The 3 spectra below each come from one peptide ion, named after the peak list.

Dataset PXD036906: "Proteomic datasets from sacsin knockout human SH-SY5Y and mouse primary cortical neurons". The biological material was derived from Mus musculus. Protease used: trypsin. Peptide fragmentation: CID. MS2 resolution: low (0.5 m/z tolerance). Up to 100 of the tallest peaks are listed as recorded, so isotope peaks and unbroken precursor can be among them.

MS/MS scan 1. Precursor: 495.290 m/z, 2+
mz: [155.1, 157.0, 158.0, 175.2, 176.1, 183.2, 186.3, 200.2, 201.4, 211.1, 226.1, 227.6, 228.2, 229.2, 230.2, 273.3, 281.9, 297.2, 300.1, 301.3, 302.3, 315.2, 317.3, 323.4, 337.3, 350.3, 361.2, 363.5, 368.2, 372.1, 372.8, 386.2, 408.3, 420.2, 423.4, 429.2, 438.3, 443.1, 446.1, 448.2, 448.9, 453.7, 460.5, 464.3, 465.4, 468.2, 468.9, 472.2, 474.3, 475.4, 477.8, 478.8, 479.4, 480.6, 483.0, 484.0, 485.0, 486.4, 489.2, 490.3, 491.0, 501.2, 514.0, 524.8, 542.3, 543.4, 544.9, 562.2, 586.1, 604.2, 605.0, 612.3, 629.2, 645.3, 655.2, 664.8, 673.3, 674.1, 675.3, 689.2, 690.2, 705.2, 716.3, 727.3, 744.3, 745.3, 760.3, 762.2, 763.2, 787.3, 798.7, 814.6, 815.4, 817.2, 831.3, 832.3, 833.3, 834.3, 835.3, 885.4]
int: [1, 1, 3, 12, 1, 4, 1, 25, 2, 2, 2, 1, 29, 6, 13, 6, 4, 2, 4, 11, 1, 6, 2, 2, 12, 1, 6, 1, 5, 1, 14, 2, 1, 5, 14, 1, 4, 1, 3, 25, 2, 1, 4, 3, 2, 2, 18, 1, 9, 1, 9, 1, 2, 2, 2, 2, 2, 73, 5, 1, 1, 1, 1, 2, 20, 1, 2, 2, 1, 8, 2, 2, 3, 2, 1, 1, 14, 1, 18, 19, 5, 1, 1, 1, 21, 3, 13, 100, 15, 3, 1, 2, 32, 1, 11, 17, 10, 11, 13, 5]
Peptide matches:
1. (+229.16)-AFPQAAR - 95%
Modified residues: a TMT 6/10/11-plex tag on the N-terminus
Matched intensity: 38%
From protein: Mpv17-like protein (Mpv17l, Q99MS3)
Annotated peaks: y1-17 (158.0), y1 (175.2), y2-18 (228.2), a1 (273.3), y3-17 (300.1), b1 (301.3), a2 (420.2), b2 (448.2), precursor-18(2+) (486.4), y5 (542.3), y5 M+1 (543.4), b4 (673.3), b4 M+1 (674.1), y6 (689.2), y6 M+1 (690.2), b5 (744.3), b5 M+1 (745.3), b6 (815.4)

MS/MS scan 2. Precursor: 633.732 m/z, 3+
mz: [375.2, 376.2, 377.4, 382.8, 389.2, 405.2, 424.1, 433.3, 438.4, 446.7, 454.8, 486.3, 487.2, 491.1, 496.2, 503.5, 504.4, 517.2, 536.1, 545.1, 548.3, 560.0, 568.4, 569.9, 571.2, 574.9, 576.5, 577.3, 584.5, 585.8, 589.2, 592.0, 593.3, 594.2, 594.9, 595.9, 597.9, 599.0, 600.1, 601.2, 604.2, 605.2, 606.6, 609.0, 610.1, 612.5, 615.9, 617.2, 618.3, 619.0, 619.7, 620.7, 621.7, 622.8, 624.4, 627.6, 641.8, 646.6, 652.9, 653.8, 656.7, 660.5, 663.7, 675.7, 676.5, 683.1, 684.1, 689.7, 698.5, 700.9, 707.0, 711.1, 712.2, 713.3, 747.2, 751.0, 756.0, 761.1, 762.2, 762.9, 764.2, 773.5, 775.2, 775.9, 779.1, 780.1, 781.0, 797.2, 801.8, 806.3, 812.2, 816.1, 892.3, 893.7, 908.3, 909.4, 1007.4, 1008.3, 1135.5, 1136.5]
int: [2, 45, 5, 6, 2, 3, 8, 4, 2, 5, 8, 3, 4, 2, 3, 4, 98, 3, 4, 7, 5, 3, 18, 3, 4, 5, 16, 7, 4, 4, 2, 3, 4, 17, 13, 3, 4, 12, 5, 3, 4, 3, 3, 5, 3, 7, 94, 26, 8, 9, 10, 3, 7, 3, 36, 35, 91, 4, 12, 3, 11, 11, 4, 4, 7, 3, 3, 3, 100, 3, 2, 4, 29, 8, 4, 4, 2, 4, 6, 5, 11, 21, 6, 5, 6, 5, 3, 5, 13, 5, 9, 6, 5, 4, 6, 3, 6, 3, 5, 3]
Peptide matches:
1. (+229.16)-AGQLLPVVQFLQK(+229.16) - 99%
Modified residues: a TMT 6/10/11-plex tag on the N-terminus and a TMT 6/10/11-plex tag on K13
Matched intensity: 51%
From protein: Periodic tryptophan protein 2 homolog (Pwp2, Q8BU03)
Annotated peaks: y1 (376.2), y1 M+1 (377.4), b8(2+) (504.4), b9(2+) (568.4), y8(2+) (594.2), b4 (599.0), b4 M+1 (600.1), y3 (617.2), y3 M+1 (618.3), precursor-18(3+) (627.6), b10(2+) (641.8), b11(2+) (698.5), b5 (712.2), b5 M+1 (713.3), y4 (764.2), y5 (892.3), b7 (908.3), b7 M+1 (909.4), b8 (1007.4), b8 M+1 (1008.3), b9 (1135.5), b9 M+1 (1136.5)

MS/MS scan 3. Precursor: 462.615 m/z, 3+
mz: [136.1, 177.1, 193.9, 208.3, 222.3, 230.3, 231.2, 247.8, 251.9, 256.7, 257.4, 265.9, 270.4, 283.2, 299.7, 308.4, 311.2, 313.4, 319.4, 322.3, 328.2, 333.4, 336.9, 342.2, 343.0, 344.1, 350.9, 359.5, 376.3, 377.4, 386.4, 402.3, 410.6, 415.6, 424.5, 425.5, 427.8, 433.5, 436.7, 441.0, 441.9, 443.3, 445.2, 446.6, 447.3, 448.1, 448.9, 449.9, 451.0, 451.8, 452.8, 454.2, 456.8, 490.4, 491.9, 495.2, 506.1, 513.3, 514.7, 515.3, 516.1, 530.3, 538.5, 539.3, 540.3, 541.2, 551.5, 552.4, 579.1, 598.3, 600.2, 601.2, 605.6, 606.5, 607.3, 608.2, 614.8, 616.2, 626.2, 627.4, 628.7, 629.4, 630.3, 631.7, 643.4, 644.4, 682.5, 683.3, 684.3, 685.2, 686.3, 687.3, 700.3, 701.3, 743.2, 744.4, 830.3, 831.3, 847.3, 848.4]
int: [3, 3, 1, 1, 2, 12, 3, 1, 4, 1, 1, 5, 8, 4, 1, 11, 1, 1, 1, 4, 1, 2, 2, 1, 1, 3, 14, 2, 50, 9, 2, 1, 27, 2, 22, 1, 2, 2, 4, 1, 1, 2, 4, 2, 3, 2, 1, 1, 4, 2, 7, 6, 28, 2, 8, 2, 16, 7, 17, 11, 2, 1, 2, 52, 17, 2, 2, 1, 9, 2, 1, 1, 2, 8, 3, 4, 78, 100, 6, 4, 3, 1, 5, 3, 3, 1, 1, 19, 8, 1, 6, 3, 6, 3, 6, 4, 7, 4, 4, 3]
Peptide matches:
1. (+229.16)-RGSLGFYK(+229.16) - 99%
Modified residues: a TMT 6/10/11-plex tag on the N-terminus and a TMT 6/10/11-plex tag on K8
Matched intensity: 33%
From protein: Spectrin beta chain (Sptbn2, Q68FG2)
Annotated peaks: imm. Y (136.1), b4(2+) (322.3), b5(2+) (350.9), y1 (376.3), y1 M+1 (377.4), b6(2+) (424.5), precursor-18(3+) (456.8), b7(2+) (506.1), b3-17 (513.3), y2 (539.3), y2 M+1 (540.3), b4 (643.4), b4 M+1 (644.4), y3 (686.3), y3 M+1 (687.3), b5 (700.3), b5 M+1 (701.3)